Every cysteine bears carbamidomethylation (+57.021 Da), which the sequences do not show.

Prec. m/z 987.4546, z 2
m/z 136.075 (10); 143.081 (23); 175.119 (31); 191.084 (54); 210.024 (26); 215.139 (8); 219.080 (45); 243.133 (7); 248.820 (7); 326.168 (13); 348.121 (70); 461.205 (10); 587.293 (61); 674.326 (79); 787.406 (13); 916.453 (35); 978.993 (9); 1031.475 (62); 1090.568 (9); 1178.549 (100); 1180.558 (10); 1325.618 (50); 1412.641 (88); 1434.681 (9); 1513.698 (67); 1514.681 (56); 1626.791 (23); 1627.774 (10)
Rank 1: SMELTSFFDEISPWER - 0.99
Modified residues: none
Formula: C89H128N20O29S
Calculated mass: 1972.8877 Da
Precursor error: +3.5 ppm
Bonds covered: 12 of 15
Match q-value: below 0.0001
Protein match: GS catalytic domain-containing protein (PA3356, Q9HYP0)
Location: 391-406
Species: Pseudomonas aeruginosa
Observed mass: 1972.895 Da
Order not shown by the fragments: S1-M2, P13-E15
Peak identities: [(175.12, "y1"), (191.08, "a2"), (215.14, "int. LT"), (219.08, "b2"), (243.13, "int. EL"), (348.12, "b3"), (461.21, "b4"), (587.29, "y4"), (674.33, "y5"), (787.41, "y6"), (916.45, "y7"), (1031.48, "y8"), (1178.55, "y9"), (1325.62, "y10"), (1412.64, "y11"), (1513.70, "y12"), (1626.79, "y13")]

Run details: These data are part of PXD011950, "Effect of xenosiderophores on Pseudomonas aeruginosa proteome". organism=Pseudomonas aeruginosa PAO1. Conditions of this sample: strain: PAO1; material: cell lysate; medium: iron-starvation medium. Digested with trypsin. Acquired on Q Exactive.